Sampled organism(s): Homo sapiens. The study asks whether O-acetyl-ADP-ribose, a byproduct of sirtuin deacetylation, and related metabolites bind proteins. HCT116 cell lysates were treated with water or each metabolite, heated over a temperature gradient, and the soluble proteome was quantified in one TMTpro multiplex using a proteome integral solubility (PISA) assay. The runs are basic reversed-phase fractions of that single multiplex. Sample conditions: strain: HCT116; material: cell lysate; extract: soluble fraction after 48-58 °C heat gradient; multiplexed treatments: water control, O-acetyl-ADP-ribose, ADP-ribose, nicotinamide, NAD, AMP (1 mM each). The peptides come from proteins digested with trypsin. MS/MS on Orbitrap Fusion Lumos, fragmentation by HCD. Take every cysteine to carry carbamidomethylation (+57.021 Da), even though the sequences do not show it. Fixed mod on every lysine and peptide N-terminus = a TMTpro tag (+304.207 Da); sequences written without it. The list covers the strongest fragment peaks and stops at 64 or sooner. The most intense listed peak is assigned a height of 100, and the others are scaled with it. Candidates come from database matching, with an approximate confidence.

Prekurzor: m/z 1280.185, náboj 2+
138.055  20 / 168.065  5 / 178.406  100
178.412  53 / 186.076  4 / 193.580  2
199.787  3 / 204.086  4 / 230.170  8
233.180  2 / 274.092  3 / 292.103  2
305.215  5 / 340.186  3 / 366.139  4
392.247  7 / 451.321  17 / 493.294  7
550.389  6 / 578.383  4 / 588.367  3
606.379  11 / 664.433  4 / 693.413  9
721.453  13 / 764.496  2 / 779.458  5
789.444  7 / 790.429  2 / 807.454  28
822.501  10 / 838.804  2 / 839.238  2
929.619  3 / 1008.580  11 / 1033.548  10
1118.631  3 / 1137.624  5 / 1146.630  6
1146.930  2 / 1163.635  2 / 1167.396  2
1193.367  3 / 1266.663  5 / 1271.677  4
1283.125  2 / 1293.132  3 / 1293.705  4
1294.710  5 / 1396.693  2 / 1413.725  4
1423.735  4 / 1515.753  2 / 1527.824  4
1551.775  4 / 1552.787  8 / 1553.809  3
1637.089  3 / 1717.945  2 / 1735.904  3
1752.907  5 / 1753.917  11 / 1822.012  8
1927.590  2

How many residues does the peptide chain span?
17 amino acid residues.

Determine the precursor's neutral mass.
The m/z less the proton mass (1.00728), all multiplied by 2, is 2558.355 Da.

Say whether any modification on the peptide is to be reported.
No, there is none to report.

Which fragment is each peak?
y1	451.32
y2	550.39
y3	664.43
y4	721.45
y5	822.50
y6	1008.58
y7	1137.62
y8	1266.66
y9	1413.73
y12	1752.91
b1	392.25
b2	493.29
b3	606.38
b4	693.41
b5	807.45
b7	1033.55
b8	1146.63
b9	1293.71
b11	1551.78
b3-18	588.37
b5-18	789.44
b5-17	790.43
a3	578.38
a5	779.46
a8	1118.63
precursor-17^2	1271.68
internal PEL	340.19
whole tag	305.22
b9 13C	1294.71

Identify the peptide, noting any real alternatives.
1. STLSNPELFEEWTGNVK | 99%

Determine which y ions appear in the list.
y1, y2, y3, y4, y5, y6, y7, y8, y9 and y12.